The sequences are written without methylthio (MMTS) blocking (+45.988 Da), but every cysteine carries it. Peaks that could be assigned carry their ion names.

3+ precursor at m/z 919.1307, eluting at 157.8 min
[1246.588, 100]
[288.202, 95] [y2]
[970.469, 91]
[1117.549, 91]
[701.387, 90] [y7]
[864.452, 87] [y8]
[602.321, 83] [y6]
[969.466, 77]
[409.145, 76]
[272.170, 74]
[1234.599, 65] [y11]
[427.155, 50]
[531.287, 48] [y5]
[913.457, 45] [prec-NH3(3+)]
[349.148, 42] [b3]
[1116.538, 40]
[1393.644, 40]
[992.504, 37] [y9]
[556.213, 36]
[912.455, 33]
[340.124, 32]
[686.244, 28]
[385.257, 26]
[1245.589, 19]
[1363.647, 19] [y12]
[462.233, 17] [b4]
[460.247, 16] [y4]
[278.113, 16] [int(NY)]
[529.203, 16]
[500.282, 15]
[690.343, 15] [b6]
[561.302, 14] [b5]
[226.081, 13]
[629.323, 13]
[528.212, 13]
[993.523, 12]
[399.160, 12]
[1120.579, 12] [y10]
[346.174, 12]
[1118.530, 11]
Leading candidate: TGW[+3.9949]LVEIVNYNVENQQYVAAGDLR (85%); none of these (15%)
Modifications: oxidation to kynurenine on W3; Formula: C122H187N33O40; Cleavages seen: 14 of 23; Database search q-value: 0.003; Protein match: Fatty acid synthase subunit beta (FAS1, P07149); Measured neutral mass: 2754.370 Da

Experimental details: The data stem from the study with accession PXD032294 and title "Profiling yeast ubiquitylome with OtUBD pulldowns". organism=Saccharomyces cerevisiae. Protein digestion was performed with trypsin. Source instrument: Q Exactive.